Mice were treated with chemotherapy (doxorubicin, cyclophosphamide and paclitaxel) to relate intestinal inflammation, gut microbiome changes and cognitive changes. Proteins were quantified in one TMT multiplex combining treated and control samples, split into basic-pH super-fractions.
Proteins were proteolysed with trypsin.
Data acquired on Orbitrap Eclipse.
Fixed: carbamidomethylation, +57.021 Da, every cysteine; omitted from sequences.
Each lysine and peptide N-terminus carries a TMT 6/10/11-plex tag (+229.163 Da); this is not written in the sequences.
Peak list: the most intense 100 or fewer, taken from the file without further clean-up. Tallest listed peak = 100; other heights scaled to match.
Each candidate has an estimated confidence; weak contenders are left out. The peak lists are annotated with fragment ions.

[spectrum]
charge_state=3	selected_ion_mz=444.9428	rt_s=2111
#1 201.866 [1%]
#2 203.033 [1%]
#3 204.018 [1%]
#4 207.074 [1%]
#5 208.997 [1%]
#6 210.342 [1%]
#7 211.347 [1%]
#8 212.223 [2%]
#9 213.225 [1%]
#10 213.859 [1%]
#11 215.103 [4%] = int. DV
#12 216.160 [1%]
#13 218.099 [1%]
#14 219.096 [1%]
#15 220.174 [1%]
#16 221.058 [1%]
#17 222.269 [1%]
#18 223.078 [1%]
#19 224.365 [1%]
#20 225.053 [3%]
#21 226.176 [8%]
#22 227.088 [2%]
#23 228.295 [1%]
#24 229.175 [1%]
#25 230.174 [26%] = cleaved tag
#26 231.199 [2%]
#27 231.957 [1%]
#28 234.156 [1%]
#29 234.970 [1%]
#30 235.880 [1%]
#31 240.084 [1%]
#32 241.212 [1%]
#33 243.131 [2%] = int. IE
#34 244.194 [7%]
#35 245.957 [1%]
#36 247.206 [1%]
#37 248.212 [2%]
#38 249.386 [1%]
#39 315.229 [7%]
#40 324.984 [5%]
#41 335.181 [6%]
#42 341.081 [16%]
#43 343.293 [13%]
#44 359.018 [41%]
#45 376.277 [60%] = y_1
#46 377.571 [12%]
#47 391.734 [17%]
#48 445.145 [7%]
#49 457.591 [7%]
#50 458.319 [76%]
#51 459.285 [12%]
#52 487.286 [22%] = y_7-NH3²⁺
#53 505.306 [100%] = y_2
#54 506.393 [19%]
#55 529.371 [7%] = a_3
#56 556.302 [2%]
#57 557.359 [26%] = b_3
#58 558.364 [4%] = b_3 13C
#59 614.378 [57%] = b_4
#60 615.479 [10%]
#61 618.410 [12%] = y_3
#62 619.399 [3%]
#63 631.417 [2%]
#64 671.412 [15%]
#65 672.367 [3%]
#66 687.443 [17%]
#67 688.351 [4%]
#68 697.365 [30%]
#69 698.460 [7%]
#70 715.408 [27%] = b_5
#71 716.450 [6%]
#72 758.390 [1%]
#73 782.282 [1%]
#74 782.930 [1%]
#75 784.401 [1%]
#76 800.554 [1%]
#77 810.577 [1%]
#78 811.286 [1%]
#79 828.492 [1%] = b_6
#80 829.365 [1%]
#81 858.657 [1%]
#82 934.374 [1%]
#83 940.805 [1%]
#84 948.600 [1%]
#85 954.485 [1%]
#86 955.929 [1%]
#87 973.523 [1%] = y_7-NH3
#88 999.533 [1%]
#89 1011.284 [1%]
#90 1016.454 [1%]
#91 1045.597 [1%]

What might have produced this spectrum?
1. LDVGTIEK: 0.99

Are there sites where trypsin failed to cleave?
Zero missed sites.

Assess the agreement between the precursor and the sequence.
The calculated m/z is 444.9428, so the error is 0.0 ppm.

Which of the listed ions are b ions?
b3, b4, b5 and b6.

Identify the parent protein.
Inactive pancreatic lipase-related protein 1 (Pnliprp1, Q5BKQ4), residues 408 to 415.